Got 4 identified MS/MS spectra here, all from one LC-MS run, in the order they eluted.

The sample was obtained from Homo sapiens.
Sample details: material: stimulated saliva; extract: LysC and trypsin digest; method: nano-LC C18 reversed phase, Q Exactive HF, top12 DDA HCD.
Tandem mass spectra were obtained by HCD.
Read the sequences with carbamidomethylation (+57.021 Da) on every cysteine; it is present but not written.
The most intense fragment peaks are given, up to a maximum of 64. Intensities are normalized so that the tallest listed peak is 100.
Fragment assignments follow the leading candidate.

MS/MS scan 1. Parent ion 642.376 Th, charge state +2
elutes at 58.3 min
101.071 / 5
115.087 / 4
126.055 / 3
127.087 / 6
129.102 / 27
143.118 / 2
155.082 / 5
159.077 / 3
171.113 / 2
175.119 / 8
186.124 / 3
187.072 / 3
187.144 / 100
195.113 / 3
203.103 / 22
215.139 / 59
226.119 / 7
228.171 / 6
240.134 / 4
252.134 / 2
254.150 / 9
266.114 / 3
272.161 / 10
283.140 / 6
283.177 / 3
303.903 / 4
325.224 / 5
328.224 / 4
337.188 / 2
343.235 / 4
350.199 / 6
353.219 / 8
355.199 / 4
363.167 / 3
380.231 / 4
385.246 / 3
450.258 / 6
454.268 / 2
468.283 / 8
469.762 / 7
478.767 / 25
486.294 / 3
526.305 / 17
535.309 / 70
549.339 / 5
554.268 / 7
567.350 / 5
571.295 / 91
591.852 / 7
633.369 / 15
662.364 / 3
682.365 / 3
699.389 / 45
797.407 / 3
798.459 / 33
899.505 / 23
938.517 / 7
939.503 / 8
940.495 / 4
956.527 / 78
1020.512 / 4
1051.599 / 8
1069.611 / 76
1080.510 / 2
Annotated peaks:
- y1 +R, 175.119
- y5, 571.295
- y6 +K, 699.389
- y6²⁺, 350.199
- y7 +V, 798.459
- y8 +T, 899.505
- y8²⁺, 450.258
- y9 +G, 956.527
- y9²⁺, 478.767
- y10 +L, 1069.611
- y10²⁺, 535.309
- y11²⁺ +I, 591.852
- b2 +TI, 215.139
- b3 +L, 328.224
- b4 +G, 385.246
- b5 +T, 486.294
- y5-NH3, 554.268
- y6-NH3, 682.365
- y9-H2O, 938.517
- y9-NH3, 939.503
- y9-H2O²⁺, 469.762
- y10-H2O, 1051.599
- y10-H2O²⁺, 526.305
- b5-H2O, 468.283
- b6-H2O, 567.350
- b9-NH3²⁺, 454.268
- a2, 187.144
- precursor-H2O²⁺, 633.369
- internal LG-CO, 143.118
- internal GT, 159.077
- internal LG, 171.113
- internal VK, 228.171
- internal LGT-H2O, 254.150
- internal LGT, 272.161
- internal PNA, 283.140
- internal VKP, 325.224
Likeliest peptide: TILGTVKPNANR
Assignment confidence: almost certain
Monoisotopic mass: 1282.7357 Da
Bond coverage: 8 of 11

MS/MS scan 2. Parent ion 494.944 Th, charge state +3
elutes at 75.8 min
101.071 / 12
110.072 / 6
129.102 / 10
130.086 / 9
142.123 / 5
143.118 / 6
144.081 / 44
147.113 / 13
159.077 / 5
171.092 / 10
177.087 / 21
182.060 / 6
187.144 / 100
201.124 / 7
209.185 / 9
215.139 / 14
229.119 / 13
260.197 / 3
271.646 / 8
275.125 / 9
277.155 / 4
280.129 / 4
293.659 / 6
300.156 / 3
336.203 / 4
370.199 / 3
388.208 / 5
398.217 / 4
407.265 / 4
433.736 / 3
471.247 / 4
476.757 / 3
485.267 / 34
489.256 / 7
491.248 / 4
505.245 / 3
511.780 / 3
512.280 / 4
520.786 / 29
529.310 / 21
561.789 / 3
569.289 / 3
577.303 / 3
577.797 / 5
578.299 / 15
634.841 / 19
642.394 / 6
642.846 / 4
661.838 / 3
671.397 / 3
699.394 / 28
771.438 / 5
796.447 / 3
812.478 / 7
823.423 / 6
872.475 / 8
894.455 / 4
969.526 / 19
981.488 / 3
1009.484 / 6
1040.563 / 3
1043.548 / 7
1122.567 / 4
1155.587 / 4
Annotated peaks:
- y1 +K, 147.113
- y2 +I, 260.197
- y3 +F, 407.265
- y7, 872.475
- y8 +P, 969.526
- y8²⁺, 485.267
- y9 +A, 1040.563
- y9²⁺, 520.786
- y10 +D, 1155.587
- y10²⁺, 578.299
- y11²⁺ +I, 634.841
- b2 +TI, 215.139
- y1-H2O, 129.102
- y1-NH3, 130.086
- y8-NH3²⁺, 476.757
- y9-H2O²⁺, 511.780
- y10-H2O²⁺, 569.289
- a2, 187.144
- internal ID-CO, 201.124
- internal ID, 229.119
- internal IDA, 300.156
- immonium H, 110.072
- y9-H2O²⁺ isotope, 512.280
Likeliest peptide: TIIDAPGHRDFIK
Assignment confidence: highly likely
Monoisotopic mass: 1481.7991 Da
Bond coverage: 8 of 12

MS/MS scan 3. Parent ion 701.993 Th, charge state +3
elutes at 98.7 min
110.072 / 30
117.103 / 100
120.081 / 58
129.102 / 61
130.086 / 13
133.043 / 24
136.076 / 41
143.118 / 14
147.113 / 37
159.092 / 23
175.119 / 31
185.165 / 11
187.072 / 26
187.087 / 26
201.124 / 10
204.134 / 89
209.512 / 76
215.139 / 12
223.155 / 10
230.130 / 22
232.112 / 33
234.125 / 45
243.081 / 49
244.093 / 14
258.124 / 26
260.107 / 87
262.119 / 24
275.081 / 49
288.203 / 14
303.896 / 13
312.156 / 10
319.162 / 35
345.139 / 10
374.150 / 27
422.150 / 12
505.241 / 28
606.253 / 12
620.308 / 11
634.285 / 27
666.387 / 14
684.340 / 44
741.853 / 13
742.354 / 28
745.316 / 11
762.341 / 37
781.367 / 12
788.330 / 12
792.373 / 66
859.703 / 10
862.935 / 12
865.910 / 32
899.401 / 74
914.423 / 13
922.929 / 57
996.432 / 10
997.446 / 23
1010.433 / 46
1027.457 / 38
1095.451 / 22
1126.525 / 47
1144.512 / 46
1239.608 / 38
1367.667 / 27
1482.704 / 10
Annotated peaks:
- y1 +K, 147.113
- y2 +G, 204.134
- y3 +D, 319.162
- y4 +W, 505.241
- y5 +E, 634.285
- y6 +Q, 762.341
- y7 +H, 899.401
- y8 +Q, 1027.457
- y9 +V, 1126.525
- y10 +L, 1239.608
- y10²⁺, 620.308
- y12 +GA, 1367.667
- y12²⁺, 684.340
- y13 +D, 1482.704
- y13²⁺, 741.853
- y14²⁺ +T, 792.373
- y15²⁺ +F, 865.910
- y16²⁺ +N, 922.929
- b2 +VC, 260.107
- b3 +N, 374.150
- y1-H2O, 129.102
- y1-NH3, 130.086
- y6-NH3, 745.316
- y8-NH3, 1010.433
- y16-NH3²⁺, 914.423
- a2, 232.112
- internal NF-CO, 234.125
- internal DGA, 244.093
- internal NF, 262.119
- internal CN, 275.081
- internal TDGA, 345.139
- internal CNF, 422.150
- immonium H, 110.072
- immonium F, 120.081
- immonium C(cam), 133.043
- immonium W, 159.092
Likeliest peptide: VCNFTDGALVQHQEWDGK
Assignment confidence: almost certain
Monoisotopic mass: 2102.9480 Da
Bond coverage: 15 of 17

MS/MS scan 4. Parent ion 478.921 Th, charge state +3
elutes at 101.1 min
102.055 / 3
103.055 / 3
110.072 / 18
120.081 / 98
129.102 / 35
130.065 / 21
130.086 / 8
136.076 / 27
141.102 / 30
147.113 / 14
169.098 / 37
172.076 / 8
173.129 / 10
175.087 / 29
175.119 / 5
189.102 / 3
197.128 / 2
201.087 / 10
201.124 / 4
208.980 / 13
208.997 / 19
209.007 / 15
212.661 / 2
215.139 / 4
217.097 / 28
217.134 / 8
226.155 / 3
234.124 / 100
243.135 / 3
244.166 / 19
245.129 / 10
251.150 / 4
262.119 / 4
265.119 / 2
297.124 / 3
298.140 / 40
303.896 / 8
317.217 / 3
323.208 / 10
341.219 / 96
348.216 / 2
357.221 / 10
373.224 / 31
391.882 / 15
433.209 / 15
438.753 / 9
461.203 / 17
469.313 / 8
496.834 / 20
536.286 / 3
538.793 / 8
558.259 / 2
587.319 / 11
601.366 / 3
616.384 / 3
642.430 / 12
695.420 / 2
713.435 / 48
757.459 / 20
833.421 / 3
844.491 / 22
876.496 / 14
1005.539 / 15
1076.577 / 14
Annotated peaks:
- y1 +K, 147.113
- y2 +P, 244.166
- y3 +P, 341.219
- y4 +K, 469.313
- y5 +F, 616.384
- y6 +P, 713.435
- y6²⁺, 357.221
- y7 +Y, 876.496
- y7²⁺, 438.753
- y8 +E, 1005.539
- y9 +A, 1076.577
- y9²⁺, 538.793
- y10²⁺ +P, 587.319
- y10³⁺, 391.882
- b2 +NF, 262.119
- y1-H2O, 129.102
- y1-NH3, 130.086
- y2-H2O, 226.155
- y3-H2O, 323.208
- a2, 234.124
- internal PA-CO, 141.102
- internal PA, 169.098
- internal AE, 201.087
- internal FP-CO, 217.134
- internal FP, 245.129
- internal PAE, 298.140
- internal PFK, 373.224
- internal PAEY, 461.203
- internal YPFK, 536.286
- internal PAEYP, 558.259
- immonium E, 102.055
- immonium F, 120.081
- immonium Y, 136.076
Likeliest peptide: NFPAEYPFKPPK
Assignment confidence: almost certain
Monoisotopic mass: 1433.7343 Da
Bond coverage: 10 of 11